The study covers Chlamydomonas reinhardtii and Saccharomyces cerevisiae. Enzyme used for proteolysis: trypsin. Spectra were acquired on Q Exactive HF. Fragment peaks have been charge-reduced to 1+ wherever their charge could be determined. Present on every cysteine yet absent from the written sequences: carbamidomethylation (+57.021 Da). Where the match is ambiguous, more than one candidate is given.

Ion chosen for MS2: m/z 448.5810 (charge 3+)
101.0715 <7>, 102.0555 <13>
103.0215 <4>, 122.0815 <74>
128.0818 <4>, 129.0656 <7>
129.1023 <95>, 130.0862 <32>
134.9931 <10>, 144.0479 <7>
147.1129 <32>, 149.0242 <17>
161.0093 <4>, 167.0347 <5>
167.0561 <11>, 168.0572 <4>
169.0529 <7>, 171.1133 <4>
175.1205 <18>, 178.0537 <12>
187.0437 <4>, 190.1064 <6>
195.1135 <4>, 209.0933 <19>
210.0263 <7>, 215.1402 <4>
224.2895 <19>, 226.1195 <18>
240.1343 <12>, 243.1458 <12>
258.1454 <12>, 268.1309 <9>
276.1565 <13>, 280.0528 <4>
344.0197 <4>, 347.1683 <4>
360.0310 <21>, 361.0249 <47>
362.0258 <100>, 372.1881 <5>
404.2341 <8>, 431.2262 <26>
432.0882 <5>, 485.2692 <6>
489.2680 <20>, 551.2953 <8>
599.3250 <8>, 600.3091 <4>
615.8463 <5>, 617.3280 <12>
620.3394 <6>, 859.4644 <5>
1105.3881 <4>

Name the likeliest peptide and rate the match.
1. NKELNKQNVEK, very high

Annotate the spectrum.
101.0715 (immonium Q), 102.0555 (immonium E), 129.1023 (y1-H2O), 130.0862 (y1-NH3), 147.1129 (y1), 226.1195 (b2-NH3), 243.1458 (b2), 258.1454 (y2-H2O), 276.1565 (y2), 372.1881 (b3), 485.2692 (b4), 489.2680 (y4), 551.2953 (y9++), 617.3280 (y5), 859.4644 (y7)

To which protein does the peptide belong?
Eukaryotic translation initiation factor 5B (FUN12, P39730, Saccharomyces cerevisiae), residues 124 to 134.

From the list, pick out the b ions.
b2, b3 and b4.

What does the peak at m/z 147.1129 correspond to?
The peak at m/z 147.1129 is y1: the last residue (K), charge 1+.